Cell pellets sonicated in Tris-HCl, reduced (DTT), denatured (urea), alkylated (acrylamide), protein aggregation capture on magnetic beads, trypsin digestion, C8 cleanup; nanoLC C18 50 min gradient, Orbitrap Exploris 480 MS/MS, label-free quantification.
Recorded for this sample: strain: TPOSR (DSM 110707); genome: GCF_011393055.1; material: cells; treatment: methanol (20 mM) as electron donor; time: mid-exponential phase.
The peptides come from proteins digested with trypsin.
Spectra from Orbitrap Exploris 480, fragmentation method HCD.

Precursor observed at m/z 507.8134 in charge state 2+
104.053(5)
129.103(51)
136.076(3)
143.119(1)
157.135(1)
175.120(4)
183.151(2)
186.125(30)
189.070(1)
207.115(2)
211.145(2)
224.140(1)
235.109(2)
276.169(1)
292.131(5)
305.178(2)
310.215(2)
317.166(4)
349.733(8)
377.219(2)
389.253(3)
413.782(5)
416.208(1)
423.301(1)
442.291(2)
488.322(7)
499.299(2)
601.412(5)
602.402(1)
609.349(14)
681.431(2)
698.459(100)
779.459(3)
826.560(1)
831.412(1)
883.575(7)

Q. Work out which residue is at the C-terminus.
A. Arginine (R).

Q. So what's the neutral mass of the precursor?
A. Applying (m/z − 1.00728) × 2 yields 1013.612 Da.

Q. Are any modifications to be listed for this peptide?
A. No reportable modification.

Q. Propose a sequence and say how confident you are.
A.
#1 MGKPIVITR (prob. 0.99)

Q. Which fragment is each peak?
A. y6 698.459, int. GK 186.125, b6-NH3 609.349, y6 2+ 349.733, y4 488.322, y8 883.575, y7 2+ 413.782, imm(M) 104.053, y5 601.412, b3 317.166, y1 175.120, y3 389.253, int. PI-CO 183.151, int. PIV 310.215, int. PI 211.145, parent-NH3 2+ 499.299, y6-NH3 681.431, b6-NH3 2+ 305.178, y8 2+ 442.291, y2 276.169, y7 826.560, b2 189.070, int. PIVI 423.301

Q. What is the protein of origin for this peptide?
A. Tungsten cofactor oxidoreducase radical SAM maturase (SAMN02745219_02400, A0A1M6IQS3, Desulfofundulus thermosubterraneus), residues 14 to 22.